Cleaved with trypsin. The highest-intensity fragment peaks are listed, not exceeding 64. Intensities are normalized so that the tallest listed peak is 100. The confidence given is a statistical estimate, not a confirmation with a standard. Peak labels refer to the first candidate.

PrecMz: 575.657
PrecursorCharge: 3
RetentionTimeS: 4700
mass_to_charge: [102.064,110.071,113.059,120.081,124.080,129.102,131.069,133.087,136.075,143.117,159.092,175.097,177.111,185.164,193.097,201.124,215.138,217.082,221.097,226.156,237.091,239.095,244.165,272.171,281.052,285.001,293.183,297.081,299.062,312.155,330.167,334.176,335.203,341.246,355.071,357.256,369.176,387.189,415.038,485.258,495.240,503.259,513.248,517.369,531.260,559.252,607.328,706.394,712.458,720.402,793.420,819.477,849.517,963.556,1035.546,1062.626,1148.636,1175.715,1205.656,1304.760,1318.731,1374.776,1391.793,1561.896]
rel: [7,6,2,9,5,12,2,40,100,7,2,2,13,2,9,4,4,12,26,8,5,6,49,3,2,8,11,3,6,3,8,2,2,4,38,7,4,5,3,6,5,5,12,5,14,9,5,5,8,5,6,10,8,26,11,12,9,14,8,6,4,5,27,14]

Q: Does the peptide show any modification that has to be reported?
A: No modification to report.

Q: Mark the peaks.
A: imm. H = 110.071; y(1)-18 = 129.102; imm. Y = 136.075; a(2) = 193.097; internal LS = 201.124; internal SE = 217.082; y(2)-18 = 226.156; y(2) = 244.165; internal LSE-18 = 312.155; internal LSE = 330.167; b(3) = 334.176; y(3) = 357.256; internal GLSE = 387.189; y(6) = 712.458; y(7) = 849.517; y(8) = 963.556; y(9) = 1062.626; y(10) = 1175.715; y(11) = 1304.760; y(12)-17 = 1374.776; y(12) = 1391.793; y(14) = 1561.896

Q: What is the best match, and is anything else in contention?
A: YGLSEIVNHLLELPK
Confidence: 99%

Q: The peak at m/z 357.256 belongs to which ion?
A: The signal at m/z 357.256 is annotated y(3): the last 3 residues (LPK), charge 1+.

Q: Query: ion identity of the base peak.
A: The annotation at m/z 136.075 is imm. Y, which stands for the immonium ion of tyrosine.

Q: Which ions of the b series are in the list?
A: b3.